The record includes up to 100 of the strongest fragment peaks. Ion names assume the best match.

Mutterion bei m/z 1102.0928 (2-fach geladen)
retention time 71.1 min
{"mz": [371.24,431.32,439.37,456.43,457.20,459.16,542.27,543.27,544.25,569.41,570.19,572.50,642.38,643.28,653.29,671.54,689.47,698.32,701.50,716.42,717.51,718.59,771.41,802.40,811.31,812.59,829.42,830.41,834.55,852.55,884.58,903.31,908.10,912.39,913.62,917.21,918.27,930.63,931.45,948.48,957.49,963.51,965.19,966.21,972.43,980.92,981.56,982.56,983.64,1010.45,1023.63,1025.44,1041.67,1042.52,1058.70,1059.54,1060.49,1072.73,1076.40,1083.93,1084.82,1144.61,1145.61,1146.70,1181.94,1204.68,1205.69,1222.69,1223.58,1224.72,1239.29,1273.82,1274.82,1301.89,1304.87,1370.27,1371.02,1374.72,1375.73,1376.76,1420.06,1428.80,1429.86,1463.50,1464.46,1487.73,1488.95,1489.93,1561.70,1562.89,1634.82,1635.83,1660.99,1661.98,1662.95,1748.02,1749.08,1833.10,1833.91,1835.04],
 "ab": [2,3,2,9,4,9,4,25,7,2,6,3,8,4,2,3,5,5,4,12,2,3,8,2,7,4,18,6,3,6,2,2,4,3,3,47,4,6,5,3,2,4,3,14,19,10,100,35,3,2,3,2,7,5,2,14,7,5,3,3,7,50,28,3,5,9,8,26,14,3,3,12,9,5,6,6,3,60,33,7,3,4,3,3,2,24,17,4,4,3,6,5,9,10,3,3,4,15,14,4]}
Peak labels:
* 456.43 = y4
* 543.27 = y5
* 642.38 = y6
* 771.41 = y7
* 884.58 = y8
* 981.56 = y9
* 1144.61 = y10
* 1273.82 = y11
* 1374.72 = y12
* 1487.73 = y13
* 1634.82 = y14
* 1833.10 = y16
* 917.21 = y16^2
* 980.92 = y17^2
* 371.24 = b3
* 569.41 = b5
* 716.42 = b6
* 829.42 = b7
* 930.63 = b8
* 1059.54 = b9
* 1222.69 = b10
* 1561.70 = b13
* 1660.99 = b14
* 1748.02 = b15
* 963.51 = y9-H2O
* 698.32 = b6-H2O
* 811.31 = b7-H2O
* 912.39 = b8-H2O
* 1204.68 = b10-H2O
* 544.25 = y5 iso1
* 643.28 = y6 iso1
* 717.51 = b6 iso1
* 830.41 = b7 iso1
* 982.56 = y9 iso1
* 1060.49 = b9 iso1
* 1145.61 = y10 iso1
* 1223.58 = b10 iso1
* 1274.82 = y11 iso1
* 1375.73 = y12 iso1
* 1562.89 = b13 iso1
* 1635.83 = y14 iso1
* 1661.98 = b14 iso1
* 1749.08 = b15 iso1
* 1833.91 = y16 iso1
Assignment: LEQPTFITEYPLEVSPLAR
Assignment confidence: secure
Modifications: none; Theoretical neutral mass: 2202.1572 Da; Protein: Lysine--tRNA ligase (lysS, A0A1E7YSX5); Position in protein: 365-383; Protein's organism: Acidithiobacillus caldus; Measured neutral mass: 2202.171 Da

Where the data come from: The sample derives from Acidithiobacillus caldus. Conditions of this sample: strain: DSM 8584; genome: GCF_000175575.2; setting: axenic continuous culture, 38 °C; medium: Mackintosh basal salt medium with 5 mM potassium tetrathionate, pH 2.0. Enzyme: trypsin. The spectra come from LTQ Orbitrap Elite, and fragmentation was by CID. Fragment tolerance: 0.5 m/z.